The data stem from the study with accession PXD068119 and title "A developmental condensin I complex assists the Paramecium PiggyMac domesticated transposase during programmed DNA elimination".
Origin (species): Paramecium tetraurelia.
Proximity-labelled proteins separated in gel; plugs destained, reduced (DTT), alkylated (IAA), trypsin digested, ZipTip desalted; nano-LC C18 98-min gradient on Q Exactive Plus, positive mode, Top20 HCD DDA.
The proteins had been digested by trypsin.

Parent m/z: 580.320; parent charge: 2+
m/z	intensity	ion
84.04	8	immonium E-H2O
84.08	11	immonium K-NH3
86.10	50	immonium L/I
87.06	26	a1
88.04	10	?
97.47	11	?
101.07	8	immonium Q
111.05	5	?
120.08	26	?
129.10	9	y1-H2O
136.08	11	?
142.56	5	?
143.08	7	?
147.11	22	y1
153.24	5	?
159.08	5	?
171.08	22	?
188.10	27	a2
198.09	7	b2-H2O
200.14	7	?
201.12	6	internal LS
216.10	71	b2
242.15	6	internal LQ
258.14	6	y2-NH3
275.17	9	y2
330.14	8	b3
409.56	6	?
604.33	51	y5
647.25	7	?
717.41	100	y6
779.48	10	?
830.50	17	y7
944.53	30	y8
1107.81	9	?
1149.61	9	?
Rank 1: NTNILSELQK
Certainty: very strong, 99%
Also possible: none
Modifications: none | Formula: C49H86N14O18 | Calculated mass: 1158.6245 Da | Bonds covered: 6 of 9 | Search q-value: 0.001 | Observed mass: 1158.625 Da